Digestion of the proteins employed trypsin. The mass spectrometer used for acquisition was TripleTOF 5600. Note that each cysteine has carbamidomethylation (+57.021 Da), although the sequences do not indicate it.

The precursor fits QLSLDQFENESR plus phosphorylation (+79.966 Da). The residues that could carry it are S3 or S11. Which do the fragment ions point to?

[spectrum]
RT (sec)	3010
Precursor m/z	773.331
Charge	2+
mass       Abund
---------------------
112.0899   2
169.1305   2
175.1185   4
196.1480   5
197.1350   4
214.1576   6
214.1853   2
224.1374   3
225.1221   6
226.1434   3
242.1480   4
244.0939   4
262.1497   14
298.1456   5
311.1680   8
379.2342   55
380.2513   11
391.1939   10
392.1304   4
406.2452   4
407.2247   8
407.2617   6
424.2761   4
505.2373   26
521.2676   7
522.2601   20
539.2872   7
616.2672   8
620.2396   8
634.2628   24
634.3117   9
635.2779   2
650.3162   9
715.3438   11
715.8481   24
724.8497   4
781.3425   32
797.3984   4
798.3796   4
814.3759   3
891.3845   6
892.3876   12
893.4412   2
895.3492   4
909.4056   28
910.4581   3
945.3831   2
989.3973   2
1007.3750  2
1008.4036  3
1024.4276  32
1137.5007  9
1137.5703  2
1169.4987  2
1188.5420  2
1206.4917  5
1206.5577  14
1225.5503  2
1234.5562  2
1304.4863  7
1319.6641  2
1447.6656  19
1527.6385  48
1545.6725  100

The peptide is QLS[Phospho]LDQFENESR, with the modification on S3. A fit to y6 at 781.3425, y7 at 909.4056 and y8 at 1024.4276 is obtained with S3 and not with S11.

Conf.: confident
Labelled peaks:
y1	175.1185
y2	262.1497
y3	391.1939
y4	505.2373
y6	781.3425
y7	909.4056
y8	1024.4276
y9	1137.5007
b2	242.1480
y5-H2O	616.2672
y7-H2O	891.3845
y7-NH3	892.3876
b2-H2O	224.1374
b2-NH3	225.1221
b3-H3PO4	311.1680
b5-H3PO4	539.2872
b5-NH3	620.2396
b7-NH3	895.3492
a2	214.1576